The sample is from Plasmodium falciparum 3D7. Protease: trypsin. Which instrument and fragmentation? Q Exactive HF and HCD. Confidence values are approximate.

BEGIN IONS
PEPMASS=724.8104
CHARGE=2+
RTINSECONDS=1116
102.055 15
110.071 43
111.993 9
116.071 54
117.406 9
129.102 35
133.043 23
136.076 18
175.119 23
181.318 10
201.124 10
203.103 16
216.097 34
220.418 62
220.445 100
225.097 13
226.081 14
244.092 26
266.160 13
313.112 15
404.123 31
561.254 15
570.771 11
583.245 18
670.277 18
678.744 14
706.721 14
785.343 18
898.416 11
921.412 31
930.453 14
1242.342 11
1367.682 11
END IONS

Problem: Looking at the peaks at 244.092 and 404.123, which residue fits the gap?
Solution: With a residue mass of 160.031, cysteine (C) with carbamidomethylation matches the gap of 160.031.

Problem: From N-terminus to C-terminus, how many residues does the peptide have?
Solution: 12 residues in total.

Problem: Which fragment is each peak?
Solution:
- imm E, 102.055
- imm H, 110.071
- y1, 116.071
- imm C(cam), 133.043
- y2, 203.103
- a2, 216.097
- b2-H2O, 226.081
- b2, 244.092
- b3, 404.123
- y5, 561.254
- y7, 785.343
- y8, 898.416

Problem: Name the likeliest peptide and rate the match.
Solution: NEC[Carbamidomethyl]FLSHKDDSP [99%]

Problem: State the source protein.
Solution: Albumin (ALB, P02769, Bos taurus), residues 123 to 134.